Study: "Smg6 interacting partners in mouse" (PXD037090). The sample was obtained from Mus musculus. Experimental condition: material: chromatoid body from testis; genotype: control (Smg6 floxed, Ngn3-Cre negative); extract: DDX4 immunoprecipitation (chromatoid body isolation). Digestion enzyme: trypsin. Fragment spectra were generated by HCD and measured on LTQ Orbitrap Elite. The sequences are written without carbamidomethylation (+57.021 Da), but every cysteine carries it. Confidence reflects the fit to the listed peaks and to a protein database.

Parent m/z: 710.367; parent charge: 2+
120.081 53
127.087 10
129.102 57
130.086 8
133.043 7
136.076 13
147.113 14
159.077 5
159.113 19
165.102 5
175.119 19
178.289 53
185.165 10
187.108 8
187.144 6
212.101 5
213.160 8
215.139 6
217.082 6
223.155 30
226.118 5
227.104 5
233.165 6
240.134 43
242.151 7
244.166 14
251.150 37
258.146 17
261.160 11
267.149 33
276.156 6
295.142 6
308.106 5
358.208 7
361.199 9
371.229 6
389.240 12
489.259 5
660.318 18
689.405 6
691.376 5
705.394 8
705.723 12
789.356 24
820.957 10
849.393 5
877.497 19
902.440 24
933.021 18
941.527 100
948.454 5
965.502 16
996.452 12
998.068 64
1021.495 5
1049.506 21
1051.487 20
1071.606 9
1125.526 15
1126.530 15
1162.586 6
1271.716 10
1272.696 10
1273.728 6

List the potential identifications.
{"ASVLFIEGNMNPK": "very strong"}

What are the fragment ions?
imm. F 120.081
y1-H2O 129.102
y1-NH3 130.086
y1 147.113
b2 159.077
b3-H2O 240.134
y2 244.166
b3 258.146
y3 358.208
b4 371.229
y6 660.318
y7 789.356
y8 902.440
y9 1049.506
y10 1162.586

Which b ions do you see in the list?
b2, b3 and b4.

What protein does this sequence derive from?
PWWP domain-containing DNA repair factor 3A (Pwwp3a, Q6DID5), residues 411 to 423.